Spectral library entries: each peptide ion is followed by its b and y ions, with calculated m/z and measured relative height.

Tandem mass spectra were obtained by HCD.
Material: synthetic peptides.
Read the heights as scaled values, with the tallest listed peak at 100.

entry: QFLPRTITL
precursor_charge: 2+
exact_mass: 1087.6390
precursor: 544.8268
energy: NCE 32
mz_array: [132.102,233.150,276.134,350.721,389.218,479.279,603.382,700.435,743.420,813.519,856.504,957.552,960.588]
intensity_array: [19,24,12,3,8,10,5,100,2,50,6,4,9]
ion: ["y1","y2","b2","y6²⁺","b3","b8²⁺","y5","y6","b6","y7","b7","b8","y8"]

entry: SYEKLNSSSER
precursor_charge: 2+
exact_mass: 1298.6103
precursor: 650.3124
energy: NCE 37
mz_array: [175.119,251.103,304.162,380.145,391.194,460.743,478.226,525.265,565.258,606.796,621.324,679.301,735.367,792.385,822.399,920.480,1049.522]
intensity_array: [29,35,2,10,4,20,11,5,30,3,11,87,2,100,1,37,31]
ion: ["y1","b2","y2","b3","y3","y8²⁺","y4","y9²⁺","y5","y10²⁺","b5","y6","b6","y7","b7","y8","y9"]

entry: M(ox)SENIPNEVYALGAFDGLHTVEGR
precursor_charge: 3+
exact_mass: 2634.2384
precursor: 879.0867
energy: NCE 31
mz_array: [175.119,181.095,232.140,235.075,349.683,361.183,364.117,434.735,460.251,478.160,492.249,561.299,565.783,591.244,601.302,629.812,686.354,698.358,721.873,803.405,811.442,852.939,868.464,917.460,931.383,974.482,983.490,1023.008,1030.451,1079.550,1130.559,1136.572,1201.596,1258.617,1371.702,1442.739,1605.802,1704.870]
intensity_array: [8,1,22,50,5,15,32,9,11,71,3,18,6,91,4,12,8,21,7,14,3,5,31,5,4,5,22,100,5,6,20,4,16,56,21,18,17,3]
ion: ["y1","y3²⁺","y2","b2","y6²⁺","y3","b3","y8²⁺","y4","b4","y9²⁺","y5","y10²⁺","b5","y11²⁺","y12²⁺","y13²⁺","y6","y14²⁺","y15²⁺","y7","y16²⁺","y8","y17²⁺","b8","y18²⁺","y9","y19²⁺","b9","y20²⁺","y10","y21²⁺","y11","y12","y13","y14","y15","y16"]

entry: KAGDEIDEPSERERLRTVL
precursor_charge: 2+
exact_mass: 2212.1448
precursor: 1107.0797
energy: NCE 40
mz_array: [257.161,372.188,488.319,501.230,601.403,614.314,678.391,729.341,742.913,757.504,856.968,858.384,921.489,941.474]
intensity_array: [14,31,19,21,23,23,100,84,100,26,23,33,23,16]
ion: ["b3","b4","y4","b5","y5","b6","y11²⁺","b7","y12²⁺","y6","y14²⁺","b8","y15²⁺","b16²⁺"]

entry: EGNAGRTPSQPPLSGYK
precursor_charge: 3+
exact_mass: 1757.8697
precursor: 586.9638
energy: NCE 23
mz_array: [147.113,187.071,301.114,372.151,381.213,435.707,445.243,454.230,499.736,537.285,548.263,664.366,665.859,694.370,729.889,761.419,786.910,815.421,870.406,889.478,998.465]
intensity_array: [4,3,5,3,60,3,4,1,11,6,2,15,3,37,19,100,9,6,3,2,8]
ion: ["y1","b2","b3","b4","y7²⁺","b9²⁺","y8²⁺","y4","b10²⁺","y10²⁺","b11²⁺","y6","y12²⁺","y13²⁺","y14²⁺","y7","y15²⁺","y16²⁺","b9","y8","b10"]

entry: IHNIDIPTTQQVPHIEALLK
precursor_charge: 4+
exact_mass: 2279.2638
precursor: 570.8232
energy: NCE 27
mz_array: [147.113,251.150,260.197,297.156,353.698,365.193,373.281,402.224,412.255,425.919,444.318,452.748,459.601,460.782,478.277,510.316,525.635,563.330,573.361,574.345,593.304,638.375,686.445,688.898,706.388,739.422,787.949,823.504,904.489,920.556,1019.625,1147.683]
intensity_array: [5,18,3,8,2,6,1,2,1,1,2,2,2,8,6,2,100,2,3,6,78,6,3,22,56,17,36,2,1,22,3,2]
ion: ["y1","b2","y2","b5²⁺","b6²⁺","b3","y3","b7²⁺","y7²⁺","y11³⁺","y4","b8²⁺","y12³⁺","y8²⁺","b4","y9²⁺","y14³⁺","y15³⁺","y5","y10²⁺","b5","y11²⁺","y6","y12²⁺","b6","y13²⁺","y14²⁺","y7","b8","y8","y9","y10"]

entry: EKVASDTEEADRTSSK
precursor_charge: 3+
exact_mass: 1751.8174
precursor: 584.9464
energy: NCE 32
mz_array: [147.113,234.145,258.145,347.180,357.213,382.698,562.265,578.326,619.778,663.294,693.353,698.813,748.347,764.390,893.432,1022.475,1123.523]
intensity_array: [12,6,7,4,14,4,29,10,21,63,9,100,94,15,15,7,4]
ion: ["y1","y2","b2","y6²⁺","b3","y7²⁺","y10²⁺","y5","y11²⁺","y12²⁺","y6","y13²⁺","y14²⁺","y7","y8","y9","y10"]

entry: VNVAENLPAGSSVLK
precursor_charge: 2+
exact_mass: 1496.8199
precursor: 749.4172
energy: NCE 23
mz_array: [147.113,214.119,260.197,313.187,359.265,379.724,384.224,446.297,513.267,533.329,557.809,590.351,627.310,642.862,661.388,699.883,740.394,758.441,871.525,908.484,965.505,985.568,1052.537,1114.610,1185.647,1238.638,1284.716,1351.722]
intensity_array: [4,33,4,25,1,1,11,3,8,1,1,4,7,10,2,3,32,100,14,1,1,23,1,23,31,1,7,1]
ion: ["y1","b2","y2","b3","y3","y8²⁺","b4","y4","b5","y5","y11²⁺","y6","b6","y13²⁺","y7","y14²⁺","b7","y8","y9","b9","b10","y10","b11","y11","y12","b13","y13","b14"]